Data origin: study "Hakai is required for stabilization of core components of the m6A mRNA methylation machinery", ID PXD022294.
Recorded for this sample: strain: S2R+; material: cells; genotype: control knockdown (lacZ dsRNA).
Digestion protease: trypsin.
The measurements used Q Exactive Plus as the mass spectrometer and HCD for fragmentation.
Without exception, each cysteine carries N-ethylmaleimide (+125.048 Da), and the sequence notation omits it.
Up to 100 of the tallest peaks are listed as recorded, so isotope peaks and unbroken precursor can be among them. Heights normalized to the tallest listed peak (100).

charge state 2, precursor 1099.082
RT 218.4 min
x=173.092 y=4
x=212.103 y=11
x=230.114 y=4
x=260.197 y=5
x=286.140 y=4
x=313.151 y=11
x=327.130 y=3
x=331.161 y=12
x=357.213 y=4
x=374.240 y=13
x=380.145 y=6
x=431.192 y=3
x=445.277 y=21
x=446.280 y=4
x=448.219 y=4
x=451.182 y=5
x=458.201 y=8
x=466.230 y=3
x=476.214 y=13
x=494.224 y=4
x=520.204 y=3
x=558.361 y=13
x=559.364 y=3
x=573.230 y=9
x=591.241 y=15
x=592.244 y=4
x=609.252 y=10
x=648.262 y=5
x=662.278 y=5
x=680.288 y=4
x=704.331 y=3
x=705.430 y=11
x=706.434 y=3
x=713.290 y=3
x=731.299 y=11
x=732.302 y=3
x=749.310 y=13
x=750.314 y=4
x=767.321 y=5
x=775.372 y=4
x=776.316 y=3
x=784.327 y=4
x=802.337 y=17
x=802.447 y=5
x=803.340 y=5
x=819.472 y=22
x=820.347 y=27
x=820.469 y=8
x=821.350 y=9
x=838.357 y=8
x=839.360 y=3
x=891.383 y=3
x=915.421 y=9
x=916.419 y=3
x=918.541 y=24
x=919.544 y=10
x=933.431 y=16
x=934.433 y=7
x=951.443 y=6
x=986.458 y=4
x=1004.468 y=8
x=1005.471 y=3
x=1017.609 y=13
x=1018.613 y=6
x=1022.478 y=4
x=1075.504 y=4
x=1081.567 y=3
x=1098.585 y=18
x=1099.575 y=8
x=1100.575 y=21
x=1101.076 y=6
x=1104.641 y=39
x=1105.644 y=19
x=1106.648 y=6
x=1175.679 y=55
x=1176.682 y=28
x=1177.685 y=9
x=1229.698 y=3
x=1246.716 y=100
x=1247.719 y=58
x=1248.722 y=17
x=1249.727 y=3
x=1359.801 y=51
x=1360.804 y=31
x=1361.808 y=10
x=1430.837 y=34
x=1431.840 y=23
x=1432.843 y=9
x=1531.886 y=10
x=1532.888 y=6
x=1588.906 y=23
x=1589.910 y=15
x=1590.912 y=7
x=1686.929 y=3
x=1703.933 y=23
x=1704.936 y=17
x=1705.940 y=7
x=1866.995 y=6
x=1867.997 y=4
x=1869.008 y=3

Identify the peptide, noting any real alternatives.
1) GTATYDGTAIAASVVNFLANLK (0.99)

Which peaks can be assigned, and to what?
173.092 [int TA]; 212.103 [b3-H2O]; 230.114 [b3]; 260.197 [y2]; 313.151 [b4-H2O]; 331.161 [b4]; 357.213 [y3-NH3]; 374.240 [y3]; 380.145 [int TYD]; 445.277 [y4]; 446.280 [y4 isotope]; 451.182 [int ATYD]; 466.230 [a5]; 476.214 [b5-H2O]; 494.224 [b5]; 558.361 [y5]; 559.364 [y5 isotope]; 591.241 [b6-H2O]; 592.244 [b6-H2O isotope]; 609.252 [b6]; 648.262 [b7-H2O]; 705.430 [y6]; 706.434 [y6 isotope]; 749.310 [b8-H2O]; 750.314 [b8-H2O isotope]; 767.321 [b8]; 802.447 [y7-NH3]; 819.472 [y7]; 820.347 [b9-H2O]; 820.469 [y7 isotope]; 821.350 [b9-H2O isotope]; 838.357 [b9]; 839.360 [b9 isotope]; 918.541 [y8]; 919.544 [y8 isotope]; 933.431 [b10-H2O]; 934.433 [b10-H2O isotope]; 951.443 [b10]; 1004.468 [b11-H2O]; 1005.471 [b11-H2O isotope]; 1017.609 [y9]; 1018.613 [y9 isotope]; 1022.478 [b11]; 1075.504 [b12-H2O]; 1104.641 [y10]; 1105.644 [y10 isotope]; 1106.648 [y10 2nd isotope]; 1175.679 [y11]; 1176.682 [y11 isotope]; 1177.685 [y11 2nd isotope]; 1229.698 [y12-NH3]; 1246.716 [y12]; 1247.719 [y12 isotope]; 1248.722 [y12 2nd isotope]; 1249.727 [y12 3rd isotope]; 1359.801 [y13]; 1360.804 [y13 isotope]; 1361.808 [y13 2nd isotope]; 1430.837 [y14]; 1431.840 [y14 isotope]; 1432.843 [y14 2nd isotope]; 1531.886 [y15]; 1532.888 [y15 isotope]; 1588.906 [y16]; 1589.910 [y16 isotope]; 1590.912 [y16 2nd isotope]; 1703.933 [y17]; 1704.936 [y17 isotope]; 1705.940 [y17 2nd isotope]; 1866.995 [y18]; 1867.997 [y18 isotope]; 1869.008 [y18 2nd isotope]

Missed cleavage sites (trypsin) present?
Missed sites: 0.

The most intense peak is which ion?
The signal at m/z 1246.716 corresponds to y12, namely the last 12 residues (AASVVNFLANLK), charge 1+.